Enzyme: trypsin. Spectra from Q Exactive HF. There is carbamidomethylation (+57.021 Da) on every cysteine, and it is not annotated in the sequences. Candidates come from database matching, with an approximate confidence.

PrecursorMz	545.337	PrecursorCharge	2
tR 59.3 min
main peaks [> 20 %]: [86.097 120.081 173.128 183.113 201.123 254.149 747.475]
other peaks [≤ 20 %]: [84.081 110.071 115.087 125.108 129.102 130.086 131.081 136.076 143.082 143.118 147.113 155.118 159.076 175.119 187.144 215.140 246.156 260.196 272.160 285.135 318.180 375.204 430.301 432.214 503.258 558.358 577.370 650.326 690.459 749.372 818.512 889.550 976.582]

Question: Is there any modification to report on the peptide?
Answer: None to report.

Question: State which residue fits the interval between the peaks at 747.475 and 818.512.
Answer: The step is 71.037; alanine (A) has residue mass 71.037 and matches it.

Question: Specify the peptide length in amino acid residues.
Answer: It contains 11 residues.

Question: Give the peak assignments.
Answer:
| m/z | ion |
|---|---|
| 147.113 | y1 +K |
| 260.196 | y2 +L |
| 430.301 | y4 +GI |
| 577.370 | y5 +F |
| 690.459 | y6 +I |
| 747.475 | y7 +G |
| 818.512 | y8 +A |
| 889.550 | y9 +A |
| 976.582 | y10 +S |
| 201.123 | b2 +LS |
| 272.160 | b3 +A |
| 129.102 | y1-H2O |
| 130.086 | y1-NH3 |
| 183.113 | b2-H2O |
| 254.149 | b3-H2O |
| 173.128 | a2 |
| 115.087 | int. AA-CO |
| 131.081 | int. SA-CO |
| 143.082 | int. AA |
| 159.076 | int. SA |
| 318.180 | int. GIF |
| 375.204 | int. GIFG |
| 84.081 | imm. K-NH3 |
| 86.097 | imm. L/I |
| 120.081 | imm. F |

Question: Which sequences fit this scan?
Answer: LSAAGIFGILK
Match probability: 0.99